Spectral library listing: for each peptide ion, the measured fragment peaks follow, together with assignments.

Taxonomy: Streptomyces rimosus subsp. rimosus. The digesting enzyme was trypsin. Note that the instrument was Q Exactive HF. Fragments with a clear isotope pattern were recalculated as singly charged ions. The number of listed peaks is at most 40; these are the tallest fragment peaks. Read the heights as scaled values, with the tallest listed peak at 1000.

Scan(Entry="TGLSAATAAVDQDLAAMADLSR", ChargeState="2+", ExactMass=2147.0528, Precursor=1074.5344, moz=[175.120, 298.176, 299.136, 311.172, 375.236, 412.221, 483.250, 490.264, 511.292, 561.303, 566.296, 584.307, 637.334, 655.344, 692.342, 717.380, 726.382, 744.392, 763.380, 832.409, 834.416, 947.501, 1062.528, 1137.647, 1173.564, 1190.587, 1208.684, 1279.718, 1305.616, 1336.741, 1388.692, 1404.683, 1437.790, 1475.720, 1536.860, 1546.758, 1637.906, 1647.806, 1718.843, 1789.880], I=[128, 108, 105, 95, 312, 259, 141, 109, 136, 157, 139, 150, 115, 198, 160, 113, 147, 104, 280, 132, 256, 349, 200, 140, 130, 417, 143, 96, 995, 288, 98, 789, 491, 1000, 188, 673, 450, 699, 399, 118], ion=["y1+", "", "", "", "y3+", "b5-H2O+", "", "y4+", "", "y5+", "", "b7-H2O+", "", "b8-H2O+", "y6+", "", "b9-H2O+", "b9+", "y7+", "", "y8+", "y9+", "y10+", "", "y11-NH3+", "y11+", "", "", "y12+", "", "", "y13+", "", "y14+", "", "y15+", "", "y16+", "y17+", "y18+"])
Probability correct: 0.99

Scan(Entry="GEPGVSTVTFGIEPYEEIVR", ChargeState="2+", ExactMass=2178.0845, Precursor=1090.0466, moz=[155.082, 171.112, 172.108, 173.092, 175.120, 185.091, 191.081, 201.123, 219.084, 226.156, 254.151, 261.156, 272.172, 300.155, 323.172, 341.183, 424.220, 440.218, 523.291, 610.285, 694.431, 768.440, 862.416, 905.478, 1034.516, 1035.532, 1147.604, 1185.652, 1197.665, 1204.624, 1351.694, 1452.737, 1487.847, 1527.789, 1535.847, 1551.783, 1639.812, 1652.837, 1739.901, 1993.027], I=[131, 78, 95, 63, 266, 61, 85, 75, 64, 138, 224, 91, 71, 82, 76, 89, 88, 59, 61, 61, 239, 141, 67, 483, 191, 84, 100, 162, 88, 666, 427, 1000, 100, 232, 217, 138, 84, 94, 249, 219], ion=["int. PG", "int. GI", "", "", "y1+", "", "", "int. TV", "", "", "int. PGV", "", "", "int. GIE", "", "int. PGVS", "", "b5+", "", "b7-H2O+", "", "", "", "y7+", "y8+", "", "y9+", "", "", "y10+", "y11+", "y12+", "", "", "", "y13+", "", "y14+", "y15+", "y18+"])
Probability correct: 0.99

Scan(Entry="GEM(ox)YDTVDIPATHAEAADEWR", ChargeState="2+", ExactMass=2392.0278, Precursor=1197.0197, moz=[175.119, 177.075, 187.071, 293.077, 316.151, 318.112, 334.107, 361.199, 431.182, 490.243, 506.237, 676.307, 747.341, 864.379, 876.387, 947.426, 993.434, 1084.480, 1100.485, 1165.038, 1165.527, 1179.535, 1185.531, 1188.531, 1256.576, 1336.607, 1353.622, 1356.643, 1369.616, 1466.705, 1482.708, 1581.736, 1583.726, 1597.718, 1680.798, 1696.797, 1782.872, 1897.881, 1959.080, 2330.073], I=[62, 23, 31, 28, 31, 41, 41, 75, 24, 89, 28, 25, 75, 31, 42, 104, 21, 92, 38, 20, 37, 22, 69, 21, 56, 29, 1000, 37, 377, 215, 27, 163, 39, 63, 46, 21, 23, 20, 35, 33], ion=["y1+", "", "b2+", "", "int. DTV", "", "b3+", "y2+", "int. DTVD", "y3+", "", "y5+", "y6+", "", "y7+", "y8+", "", "y9+", "", "", "", "", "y10+", "", "y11+", "", "y12+", "", "", "y13+", "", "y14+", "", "", "y15+", "", "", "", "", ""])
Probability correct: 0.99